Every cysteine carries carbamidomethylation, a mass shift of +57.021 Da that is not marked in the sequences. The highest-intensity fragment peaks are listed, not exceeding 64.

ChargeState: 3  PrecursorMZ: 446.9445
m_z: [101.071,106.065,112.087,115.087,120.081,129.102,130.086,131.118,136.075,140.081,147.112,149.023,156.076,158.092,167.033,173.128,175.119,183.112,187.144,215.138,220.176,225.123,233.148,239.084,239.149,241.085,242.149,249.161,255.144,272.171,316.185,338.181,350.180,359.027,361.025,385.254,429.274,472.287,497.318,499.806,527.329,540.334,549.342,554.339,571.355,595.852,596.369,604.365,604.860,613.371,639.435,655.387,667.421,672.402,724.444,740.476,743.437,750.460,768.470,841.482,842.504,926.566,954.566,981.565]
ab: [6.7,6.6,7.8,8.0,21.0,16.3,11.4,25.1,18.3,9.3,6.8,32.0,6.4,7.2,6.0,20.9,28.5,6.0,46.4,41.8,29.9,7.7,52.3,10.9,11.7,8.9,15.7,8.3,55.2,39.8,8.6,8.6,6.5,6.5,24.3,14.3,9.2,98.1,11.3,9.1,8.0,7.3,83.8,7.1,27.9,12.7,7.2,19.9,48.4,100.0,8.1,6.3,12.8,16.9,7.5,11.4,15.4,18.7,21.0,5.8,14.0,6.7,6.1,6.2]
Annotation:
m/z 175.119: y1 +R
m/z 272.171: y2 +P
m/z 385.254: y3 +I
m/z 613.371: b6
m/z 841.482: b8 +LD
m/z 954.566: b9 +L
m/z 158.092: y1-NH3
m/z 255.144: y2-NH3
m/z 926.566: a9
m/z 112.087: immonium R-NH3
Best hit: GKKIN(deam)ALDLIPR
Probability correct: 50%
Next best: other 50%

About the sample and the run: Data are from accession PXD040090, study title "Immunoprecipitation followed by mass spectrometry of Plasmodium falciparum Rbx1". The sample was taken from Plasmodium falciparum 3D7. Experimental condition: treatment: Myc-Trap immunoprecipitation; extract: anti-Myc immunoprecipitate eluate. Digestion was done with trypsin. Instrument: Q Exactive HF (fragmentation by HCD).